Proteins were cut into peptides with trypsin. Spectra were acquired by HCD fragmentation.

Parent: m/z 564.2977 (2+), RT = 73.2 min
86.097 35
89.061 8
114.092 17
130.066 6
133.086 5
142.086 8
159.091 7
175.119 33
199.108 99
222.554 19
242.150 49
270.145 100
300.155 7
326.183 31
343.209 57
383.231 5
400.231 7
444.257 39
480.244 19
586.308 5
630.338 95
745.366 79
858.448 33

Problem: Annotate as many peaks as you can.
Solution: b3 at 270.145, b2 at 199.108, y5 at 630.338, y6 at 745.366, y3 at 343.209, a3 at 242.150, y4 at 444.257, imm(L/I) at 86.097, y7 at 858.448, y1 at 175.119, y3-NH3 at 326.183, b5-H2O at 480.244, a1 at 114.092, b1 at 142.086, int ALD at 300.155, imm(W) at 159.091, b4 at 383.231

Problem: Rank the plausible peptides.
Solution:
1. (+27.99)-IGALDWTPAR | 90%

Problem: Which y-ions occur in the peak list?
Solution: y1, y3, y4, y5, y6 and y7.

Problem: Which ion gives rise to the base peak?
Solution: m/z 270.145 = b3; the first 3 residues (IGA), charge 1+.

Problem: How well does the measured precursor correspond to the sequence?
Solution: Theory gives m/z 564.2958; the error is then +3.3 ppm.

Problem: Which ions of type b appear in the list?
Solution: b1, b2, b3 and b4.